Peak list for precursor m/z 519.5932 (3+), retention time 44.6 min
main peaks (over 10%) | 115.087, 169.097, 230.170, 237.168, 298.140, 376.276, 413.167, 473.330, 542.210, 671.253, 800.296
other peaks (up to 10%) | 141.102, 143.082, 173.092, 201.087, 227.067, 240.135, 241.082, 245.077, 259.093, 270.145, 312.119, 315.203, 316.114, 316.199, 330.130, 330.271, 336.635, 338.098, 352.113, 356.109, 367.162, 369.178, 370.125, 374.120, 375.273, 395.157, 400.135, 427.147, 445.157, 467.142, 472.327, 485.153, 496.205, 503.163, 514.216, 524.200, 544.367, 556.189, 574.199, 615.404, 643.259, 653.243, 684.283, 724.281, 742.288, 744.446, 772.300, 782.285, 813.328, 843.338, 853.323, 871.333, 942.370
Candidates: {"AAPAEDEEEAAPK(+229.16)": "99%"}
Error: +0.6 ppm; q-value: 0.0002; Source protein: GM03767p (mRpL12, Q9VSR5); Residues: 96-108; Organism: Drosophila melanogaster
Fragment matches: 115.087: a2, 141.102: AP-CO internal, 143.082: b2, 169.097: AP internal, 173.092: AE-CO internal, 201.087: AE internal, 227.067: ED-H2O internal, 230.170: tag ion, 237.168: y2(2+), 240.135: b3, 241.082: EE-H2O internal, 245.077: ED internal, 259.093: EE internal, 298.140: PAE internal, 312.119: EEA-H2O internal, 316.114: AED internal, 330.130: EEA internal, 356.109: EDE-H2O internal, 369.178: APAE internal, 374.120: EDE internal, 376.276: y1, 413.167: PAED internal, 445.157: AEDE internal, 473.330: y2, 503.163: EDEE internal, 542.210: PAEDE internal, 544.367: y3, 615.404: y4, 671.253: PAEDEE internal, 684.283: b7, 744.446: y5, 813.328: b8, 942.370: b9

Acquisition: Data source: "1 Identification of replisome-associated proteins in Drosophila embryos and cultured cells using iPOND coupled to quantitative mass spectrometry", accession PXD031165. Source organism: Drosophila melanogaster. Recorded for this sample: extract: iPOND streptavidin pull-down of EdU-labelled nascent chromatin; multiplexed conditions: EdU pulse and thymidine chase replicates. Enzyme used for proteolysis: trypsin. The fragmentation method was HCD.